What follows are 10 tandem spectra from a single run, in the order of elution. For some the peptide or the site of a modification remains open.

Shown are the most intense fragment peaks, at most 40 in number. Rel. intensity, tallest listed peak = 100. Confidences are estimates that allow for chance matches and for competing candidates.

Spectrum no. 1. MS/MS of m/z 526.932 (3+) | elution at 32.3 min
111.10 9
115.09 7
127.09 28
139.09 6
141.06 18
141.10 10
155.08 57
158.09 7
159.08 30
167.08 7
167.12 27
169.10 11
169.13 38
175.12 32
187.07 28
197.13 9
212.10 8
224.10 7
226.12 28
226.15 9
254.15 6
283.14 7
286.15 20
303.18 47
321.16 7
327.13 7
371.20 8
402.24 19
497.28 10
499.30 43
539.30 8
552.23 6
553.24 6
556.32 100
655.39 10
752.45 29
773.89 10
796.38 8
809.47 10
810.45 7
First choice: GETGP[Oxidation]AGP[Oxidation]AGPVGPVGAR
Confidence: 0.70
Neutral mass: 1577.774 Da
Fragment ions:
127.09 → internal GP-CO
155.08 → internal GP
158.09 → y1-NH3+
159.08 → a2+
169.13 → internal PV-CO
175.12 → y1+
187.07 → b2+
197.13 → internal PV
226.12 → internal AGP
286.15 → y3-NH3+
303.18 → y3+
327.13 → b4-H2O+
402.24 → y4+
497.28 → y11++
499.30 → y5+
539.30 → y6-NH3+
556.32 → y6+
655.39 → y7+
752.45 → y8+
809.47 → y9+

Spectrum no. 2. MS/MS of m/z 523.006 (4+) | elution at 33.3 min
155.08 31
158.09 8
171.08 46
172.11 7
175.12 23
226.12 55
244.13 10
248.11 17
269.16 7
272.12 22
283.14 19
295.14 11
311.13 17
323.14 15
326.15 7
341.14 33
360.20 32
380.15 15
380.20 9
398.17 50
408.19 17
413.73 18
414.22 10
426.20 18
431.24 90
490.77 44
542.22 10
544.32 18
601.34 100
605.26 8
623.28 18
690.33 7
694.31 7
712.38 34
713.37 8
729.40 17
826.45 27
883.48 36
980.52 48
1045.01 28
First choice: GSPGADGPAGAP[Oxidation]GTPGPQGIAGQR
Confidence: 0.30
Neutral mass: 2087.995 Da
Fragment ions:
155.08 → internal PG
158.09 → y1-NH3+
171.08 → internal P[Oxidation]G
175.12 → y1+
226.12 → internal PQ
272.12 → internal P[Oxidation]GT
283.14 → internal GPQ
341.14 → internal PGAD
360.20 → y3+
380.20 → internal PGPQ
398.17 → internal PGADG
413.73 → y8++
426.20 → internal P[Oxidation]GTPG
431.24 → y4+
490.77 → y10++
542.22 → b7+
544.32 → y5+
601.34 → y6+
712.38 → y7-NH3+
729.40 → y7+
826.45 → y8+
883.48 → y9+
980.52 → y10+
1045.01 → precursor++

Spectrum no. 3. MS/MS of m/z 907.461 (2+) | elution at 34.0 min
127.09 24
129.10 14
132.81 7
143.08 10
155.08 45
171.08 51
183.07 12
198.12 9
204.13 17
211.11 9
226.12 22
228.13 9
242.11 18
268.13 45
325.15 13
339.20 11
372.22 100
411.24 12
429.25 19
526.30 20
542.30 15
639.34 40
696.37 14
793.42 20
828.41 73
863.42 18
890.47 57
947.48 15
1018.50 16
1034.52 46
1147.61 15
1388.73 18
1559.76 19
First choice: TGPP[Oxidation]GPSGISGPPGPP[Oxidation]GPAGK
Confidence: 0.60
Alternatives: TGPP[Oxidation]GPSGISGPPGP[Oxidation]PGPAGK (prob. 0.10)
Neutral mass: 1812.907 Da
Fragment ions (first sequence):
127.09 → internal GP-CO
129.10 → y1-H2O+
143.08 → internal P[Oxidation]G-CO
155.08 → internal GP
171.08 → internal P[Oxidation]G
204.13 → y2+
211.11 → internal PP[Oxidation]
226.12 → internal GPA
228.13 → a3+
242.11 → internal GPS
268.13 → internal GPP[Oxidation]
325.15 → internal GPP[Oxidation]G
372.22 → y4+
429.25 → y5+
542.30 → y6+
639.34 → y7+
696.37 → y8+
793.42 → y9+
828.41 → y19++
890.47 → y10+
947.48 → y11+
1034.52 → y12+
1147.61 → y13+
1388.73 → y16+

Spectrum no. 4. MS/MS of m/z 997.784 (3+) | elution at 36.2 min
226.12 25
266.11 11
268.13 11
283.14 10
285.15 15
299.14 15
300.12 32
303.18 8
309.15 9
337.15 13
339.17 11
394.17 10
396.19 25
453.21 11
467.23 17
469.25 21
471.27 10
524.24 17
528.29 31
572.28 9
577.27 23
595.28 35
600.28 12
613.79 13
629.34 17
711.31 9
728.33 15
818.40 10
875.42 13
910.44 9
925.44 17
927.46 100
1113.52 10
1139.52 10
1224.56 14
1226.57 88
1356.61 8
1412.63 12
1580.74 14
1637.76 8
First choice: GPP[Oxidation]GAAGAP[Oxidation]GP[Oxidation]QGFQGP[Oxidation]AGEP[Oxidation]GEP[Oxidation]GQTGPAGAR
Confidence: 0.35
Neutral mass: 2990.330 Da
Fragment ions:
226.12 → internal GPA
268.13 → b3+
283.14 → internal GPAG
299.14 → internal GP[Oxidation]Q
300.12 → internal GEP[Oxidation]
303.18 → y3+
339.17 → internal PP[Oxidation]GA
396.19 → b5+
467.23 → b6+
471.27 → y5+
524.24 → b7+
528.29 → y6+
577.27 → b8-H2O+
595.28 → b8+
613.79 → y13++
629.34 → y7+
910.44 → y10-NH3+
927.46 → y10+
1113.52 → y12+
1226.57 → y13+
1412.63 → y15+

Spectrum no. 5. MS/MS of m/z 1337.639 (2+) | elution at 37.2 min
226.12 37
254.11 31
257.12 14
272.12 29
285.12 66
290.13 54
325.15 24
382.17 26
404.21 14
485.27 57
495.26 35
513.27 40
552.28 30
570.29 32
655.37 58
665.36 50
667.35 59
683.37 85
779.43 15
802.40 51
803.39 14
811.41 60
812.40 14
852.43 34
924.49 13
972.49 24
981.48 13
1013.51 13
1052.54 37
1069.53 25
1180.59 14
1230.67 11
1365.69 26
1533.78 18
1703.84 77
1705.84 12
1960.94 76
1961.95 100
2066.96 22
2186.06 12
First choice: GFP[Oxidation]GNPGAP[Oxidation]GSP[Oxidation]GPAGQQGAIGSP[Oxidation]GPAGPR
Confidence: 0.30
Neutral mass: 2673.263 Da
Fragment ions:
226.12 → internal PGA
257.12 → internal AGQ
285.12 → internal P[Oxidation]GN
382.17 → internal P[Oxidation]GNP
667.35 → y7+
811.41 → y9+
852.43 → y19++
924.49 → y10+
1052.54 → y12+
1180.59 → y13+
1365.69 → y15+
1533.78 → y17+
1703.84 → y19+
1960.94 → y22+
1961.95 → y22+ 13C
2186.06 → y25+

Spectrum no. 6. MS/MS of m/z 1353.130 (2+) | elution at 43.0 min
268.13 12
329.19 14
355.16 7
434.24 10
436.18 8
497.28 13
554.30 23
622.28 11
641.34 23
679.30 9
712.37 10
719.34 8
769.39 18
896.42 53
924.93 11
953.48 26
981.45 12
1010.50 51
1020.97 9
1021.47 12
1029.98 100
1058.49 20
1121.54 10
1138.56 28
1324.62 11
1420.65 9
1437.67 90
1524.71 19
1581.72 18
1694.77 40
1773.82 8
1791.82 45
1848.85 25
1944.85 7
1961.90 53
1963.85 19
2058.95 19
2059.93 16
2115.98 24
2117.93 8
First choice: GFSGLQGPP[Oxidation]GPP[Oxidation]GSP[Oxidation]GEQGPSGASGPAGPR
Confidence: 0.75
Neutral mass: 2704.245 Da
Fragment ions:
268.13 → internal GPP[Oxidation]
329.19 → y3+
355.16 → internal PP[Oxidation]GS
497.28 → y5+
554.30 → y6+
641.34 → y7+
712.37 → y8+
719.34 → y16++
769.39 → y9+
896.42 → y20++
924.93 → y21++
953.48 → y11+
981.45 → y22++
1010.50 → y12+
1020.97 → y23-H2O++
1021.47 → y23-NH3++
1029.98 → y23++
1058.49 → y24++
1121.54 → y13-NH3+
1138.56 → y13+
1324.62 → y15+
1420.65 → b16-H2O+
1437.67 → y16+
1524.71 → y17+
1581.72 → y18+
1694.77 → y19+
1773.82 → y20-H2O+
1791.82 → y20+
1848.85 → y21+
1944.85 → y22-NH3+
1961.90 → y22+
2058.95 → y23+
2115.98 → y24+

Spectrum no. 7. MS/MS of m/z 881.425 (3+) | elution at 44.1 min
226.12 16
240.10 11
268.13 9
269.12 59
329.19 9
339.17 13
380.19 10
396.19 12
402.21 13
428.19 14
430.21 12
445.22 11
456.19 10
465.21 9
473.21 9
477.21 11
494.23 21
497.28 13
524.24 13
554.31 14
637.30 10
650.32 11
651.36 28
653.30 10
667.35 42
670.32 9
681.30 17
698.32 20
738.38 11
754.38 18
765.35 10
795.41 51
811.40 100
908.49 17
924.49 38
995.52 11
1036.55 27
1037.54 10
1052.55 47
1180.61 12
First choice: no peptide assigned
Neutral mass: 2641.253 Da

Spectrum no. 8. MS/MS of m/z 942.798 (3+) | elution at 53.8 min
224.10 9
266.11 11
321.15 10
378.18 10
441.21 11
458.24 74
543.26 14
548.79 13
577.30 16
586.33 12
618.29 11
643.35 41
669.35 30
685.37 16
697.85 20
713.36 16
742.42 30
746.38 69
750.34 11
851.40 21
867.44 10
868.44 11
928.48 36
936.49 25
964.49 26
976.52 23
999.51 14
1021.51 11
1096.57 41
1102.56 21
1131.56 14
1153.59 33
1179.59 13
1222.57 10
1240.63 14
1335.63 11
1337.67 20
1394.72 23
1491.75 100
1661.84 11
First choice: GEQGPPGPP[Oxidation]GFQGLPGPSGPAGEVGKPGER
Confidence: 0.65
Alternatives: GEQGPP[Oxidation]GPPGFQGLPGPSGPAGEVGKPGER (prob. 0.05)
Neutral mass: 2825.372 Da
Fragment ions (first sequence):
441.21 → y4-NH3+
458.24 → y4+
543.26 → internal PP[Oxidation]GFQ
548.79 → y11++
577.30 → y12++
586.33 → y5+
643.35 → y6+
669.35 → y14++
697.85 → y15++
742.42 → y7+
746.38 → y16++
928.48 → y9+
999.51 → y10+
1096.57 → y11+
1102.56 → y23++
1153.59 → y12+
1179.59 → y25++
1222.57 → b13+
1240.63 → y13+
1335.63 → b14+
1337.67 → y14+
1394.72 → y15+
1491.75 → y16+
1661.84 → y18+

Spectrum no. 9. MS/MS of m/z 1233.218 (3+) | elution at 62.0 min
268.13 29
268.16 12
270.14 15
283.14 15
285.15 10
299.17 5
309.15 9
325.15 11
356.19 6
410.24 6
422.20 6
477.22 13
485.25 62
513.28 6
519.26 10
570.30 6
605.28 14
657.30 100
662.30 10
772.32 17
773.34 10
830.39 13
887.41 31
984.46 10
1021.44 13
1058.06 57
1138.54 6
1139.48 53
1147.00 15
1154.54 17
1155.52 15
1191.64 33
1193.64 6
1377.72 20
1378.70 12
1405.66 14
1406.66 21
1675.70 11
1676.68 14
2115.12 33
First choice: GPQGHQGPAGPPGPP[Oxidation]GPPGPP[Oxidation]GVSGGGYDFGYDGDFYR
Confidence: 0.20
Alternatives: GPQGHQGPAGPP[Oxidation]GPPGPPGPP[Oxidation]GVSGGGYDFGYDGDFYR (prob. 0.10)
Neutral mass: 3696.632 Da
Fragment ions (first sequence):
268.13 → internal GPP[Oxidation]
270.14 → internal P[Oxidation]GV
283.14 → b3+
309.15 → internal GPPG
325.15 → internal GPP[Oxidation]G
422.20 → internal PGPP[Oxidation]G
477.22 → b5+
485.25 → y3+
519.26 → internal PPGPP[Oxidation]G
605.28 → b6+
657.30 → y5+
662.30 → b7+
772.32 → y6+
830.39 → b9+
887.41 → b10+
984.46 → b11+
1021.44 → y19++
1138.54 → b13+
1139.48 → y9+
1147.00 → y22++
1405.66 → b16+
1406.66 → b16+ 13C

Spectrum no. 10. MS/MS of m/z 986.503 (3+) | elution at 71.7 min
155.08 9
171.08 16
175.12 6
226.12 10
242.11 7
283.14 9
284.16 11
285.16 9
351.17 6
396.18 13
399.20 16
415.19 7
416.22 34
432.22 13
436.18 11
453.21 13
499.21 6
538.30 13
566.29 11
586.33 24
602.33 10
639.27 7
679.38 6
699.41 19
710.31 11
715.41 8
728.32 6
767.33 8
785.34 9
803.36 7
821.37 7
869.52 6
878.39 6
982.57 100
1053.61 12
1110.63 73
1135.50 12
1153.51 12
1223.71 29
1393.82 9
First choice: GPSGEAGTAGPP[Oxidation]GTP[Oxidation]GP[Oxidation]QGLLGAP[Oxidation]GILGLPGSR
Confidence: 0.35
Neutral mass: 2956.487 Da
Fragment ions:
155.08 → b2+
171.08 → internal P[Oxidation]G
175.12 → y1+
226.12 → internal AGP
242.11 → b3+
284.16 → internal P[Oxidation]GI
285.16 → y6-NH3++
399.20 → y4-NH3+
416.22 → y4+
499.21 → b6+
586.33 → y6+
639.27 → b8-H2O+
699.41 → y7+
710.31 → b9-H2O+
728.32 → b9+
767.33 → b10-H2O+
785.34 → b10+
869.52 → y9+
982.57 → y10+
1053.61 → y11+
1110.63 → y12+
1135.50 → b14-H2O+
1153.51 → b14+
1223.71 → y13+
1393.82 → y15+

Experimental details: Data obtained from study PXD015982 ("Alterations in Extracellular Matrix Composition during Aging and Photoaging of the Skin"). The sample was prepared from Homo sapiens. The study examines how intrinsic aging and photoaging change the proteomic composition of the human dermal extracellular matrix. Skin from six donors in two groups (likely young and aged) was sampled at the hip, the inner arm (sun-protected) and the forearm (sun-exposed). Each sample was split into sequential cellular, soluble ECM and insoluble ECM fractions, which were analysed separately. Cryo-milled skin was extracted step-wise into a cellular fraction (NaCl/CHAPS), a soluble ECM fraction (chaotrope) and an insoluble ECM fraction (CNBr digest). Each fraction was digested by FASP with trypsin and analysed by nanoLC C18 120-min gradient on an LTQ Orbitrap Velos with top-20 CID. Conditions of this sample: material: skin, forearm (sun-exposed); extract: insoluble ECM fraction (CNBr digest). Protease used: trypsin. The experiment used LTQ Orbitrap Velos as its mass spectrometer.